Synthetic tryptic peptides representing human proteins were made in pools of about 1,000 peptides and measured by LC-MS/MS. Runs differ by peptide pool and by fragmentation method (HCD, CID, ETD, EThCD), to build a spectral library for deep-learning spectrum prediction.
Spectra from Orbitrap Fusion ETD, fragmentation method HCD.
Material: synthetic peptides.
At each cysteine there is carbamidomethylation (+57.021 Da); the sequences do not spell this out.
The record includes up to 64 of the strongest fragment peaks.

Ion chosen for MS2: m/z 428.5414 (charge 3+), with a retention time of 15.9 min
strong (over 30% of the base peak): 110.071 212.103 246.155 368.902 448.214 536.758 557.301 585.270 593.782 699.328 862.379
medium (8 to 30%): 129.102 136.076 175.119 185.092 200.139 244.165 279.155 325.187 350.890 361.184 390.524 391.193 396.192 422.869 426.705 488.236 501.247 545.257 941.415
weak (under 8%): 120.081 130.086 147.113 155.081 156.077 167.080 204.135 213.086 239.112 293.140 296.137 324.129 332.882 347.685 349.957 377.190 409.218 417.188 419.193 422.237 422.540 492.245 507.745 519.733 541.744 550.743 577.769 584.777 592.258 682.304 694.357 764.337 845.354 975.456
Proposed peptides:
* PPNIYNHSDAR: secure
Mass error: -2.4 ppm | Matched intensity: 55% | Order not fixed by the main ion series: Y5-N6
Assignments:
immonium H: 110.071
immonium Y: 136.076
y1: 175.119
int. PN: 212.103
y2: 246.155
y5++: 293.140
int. PNI: 325.187
y3: 361.184
int. NIY: 391.193
y10+++: 396.192
b4: 422.237
parent-H2O+++: 422.540
parent-NH3+++: 422.869
y4: 448.214
y8++: 488.236
b9++: 519.733
y9++: 545.257
y10-H2O++: 584.777
y5: 585.270
y10++: 593.782
y7-NH3: 845.354
y7: 862.379
y8: 975.456